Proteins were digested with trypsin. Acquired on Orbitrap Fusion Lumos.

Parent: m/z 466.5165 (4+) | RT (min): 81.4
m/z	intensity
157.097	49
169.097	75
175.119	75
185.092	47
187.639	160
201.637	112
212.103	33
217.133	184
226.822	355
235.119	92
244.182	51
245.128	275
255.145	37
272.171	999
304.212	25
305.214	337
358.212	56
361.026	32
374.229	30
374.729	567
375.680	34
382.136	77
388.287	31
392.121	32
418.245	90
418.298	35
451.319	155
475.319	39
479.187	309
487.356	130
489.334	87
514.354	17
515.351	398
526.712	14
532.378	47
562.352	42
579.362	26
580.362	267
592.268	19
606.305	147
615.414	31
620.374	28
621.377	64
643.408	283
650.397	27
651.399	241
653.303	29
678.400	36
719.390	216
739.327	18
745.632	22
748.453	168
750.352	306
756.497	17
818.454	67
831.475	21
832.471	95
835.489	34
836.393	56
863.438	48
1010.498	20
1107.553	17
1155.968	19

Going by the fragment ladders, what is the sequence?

The precursor ion at m/z 466.5165 carries charge 4+, so its neutral mass is 1862.037 Da.

Reading the y ions from the C-terminus, with water plus a proton (19.018) as the start:
y1 175.119: +156.101 = R
y2 272.171: +97.052 = P
y 653.303: +381.132 = an open gap
y 750.352: +97.049 = P
y 863.438: +113.086 = L/I
y 1010.498: +147.060 = F
y 1107.553: +97.055 = P
Beyond the last y ion, up to the whole peptide (MH+): 755.49 = an open gap

b ladder, read from the N-terminal end, beginning with a proton (1.007):
b2 515.351: +514.344 = a gap consistent with L/I + P, after taking off the terminal +304.21
b3 643.408: +128.057 = Q
b4 756.497: +113.089 = L/I

The steps fix [gap 514.344]QLPFLP[gap 381.132]PR, where a mass stands for residues that they leave open. L is written for L/I.

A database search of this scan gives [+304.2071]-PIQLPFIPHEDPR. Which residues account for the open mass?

[+304.2071]-PI weighs 514.344, for the gap of 514.344.
HED weighs 381.128, for the gap of 381.132.
Calculated mass 1862.038 Da; observed 1862.037 Da.

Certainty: firm
Labelled peaks:
m/z 175.119: y1
m/z 255.145: y2-17
m/z 272.171: y2
m/z 305.214: whole tag
m/z 358.212: internal LPF
m/z 375.680: y6^2
m/z 382.136: internal HED
m/z 479.187: internal PHED
m/z 487.356: a2
m/z 515.351: b2
m/z 615.414: a3
m/z 643.408: b3
m/z 653.303: y5
m/z 750.352: y6
m/z 756.497: b4
m/z 863.438: y7
m/z 1010.498: y8
m/z 1107.553: y9